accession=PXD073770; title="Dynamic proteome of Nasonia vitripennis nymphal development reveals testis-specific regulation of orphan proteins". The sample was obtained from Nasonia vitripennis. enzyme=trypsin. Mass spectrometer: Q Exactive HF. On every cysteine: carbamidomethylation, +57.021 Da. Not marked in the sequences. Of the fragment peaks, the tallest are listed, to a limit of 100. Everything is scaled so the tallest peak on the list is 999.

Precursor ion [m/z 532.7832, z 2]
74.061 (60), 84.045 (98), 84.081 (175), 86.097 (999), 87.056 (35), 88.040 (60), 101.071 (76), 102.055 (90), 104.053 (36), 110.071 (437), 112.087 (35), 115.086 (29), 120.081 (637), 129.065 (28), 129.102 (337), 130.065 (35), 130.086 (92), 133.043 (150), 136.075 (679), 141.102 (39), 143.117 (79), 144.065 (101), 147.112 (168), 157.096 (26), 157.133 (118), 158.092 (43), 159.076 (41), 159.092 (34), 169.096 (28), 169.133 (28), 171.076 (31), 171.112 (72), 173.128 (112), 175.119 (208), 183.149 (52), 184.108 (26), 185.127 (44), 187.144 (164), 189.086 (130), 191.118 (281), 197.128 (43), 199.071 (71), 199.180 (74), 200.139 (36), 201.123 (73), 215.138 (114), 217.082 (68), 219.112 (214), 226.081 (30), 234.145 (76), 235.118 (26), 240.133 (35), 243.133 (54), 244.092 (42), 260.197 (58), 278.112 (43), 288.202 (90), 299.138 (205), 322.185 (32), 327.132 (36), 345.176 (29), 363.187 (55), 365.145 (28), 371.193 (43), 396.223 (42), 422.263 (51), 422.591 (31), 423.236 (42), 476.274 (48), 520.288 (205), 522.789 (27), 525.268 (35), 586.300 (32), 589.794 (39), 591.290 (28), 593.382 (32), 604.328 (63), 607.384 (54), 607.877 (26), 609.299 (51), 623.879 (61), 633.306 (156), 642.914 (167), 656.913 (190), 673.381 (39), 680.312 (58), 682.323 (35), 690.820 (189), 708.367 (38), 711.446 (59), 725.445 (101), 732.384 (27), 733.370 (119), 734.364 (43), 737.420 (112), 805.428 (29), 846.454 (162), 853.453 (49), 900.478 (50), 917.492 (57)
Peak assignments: y1 at 147.112, y2 at 234.145, y3 at 363.187, y4 at 476.274, y5 at 604.328, y6 at 733.370, y7 at 846.454, y8 at 917.492, b2 at 219.112, y1-H2O at 129.102, y1-NH3 at 130.086, y3-H2O at 345.176, a2 at 191.118, int. LEQ at 371.193, Imm-E-H2O at 84.045, Imm-K-NH3 at 84.081, Imm-L/I at 86.097, Imm-Q at 101.071, Imm-E at 102.055, Imm-F at 120.081
Top candidate: FALEQIESK (prob. 99%)
Modifications: none
Molecular formula: C48H77N11O16
Monoisotopic mass: 1063.5550 Da
Error: -2.9 ppm
Share of listed intensity explained: 38%
Cleavages seen: 8 of 8
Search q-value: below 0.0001
Source protein: Exocyst complex component 5 (100114987, A0A7M7H774)
Organism: Nasonia vitripennis
Order not fixed by the main ion series: none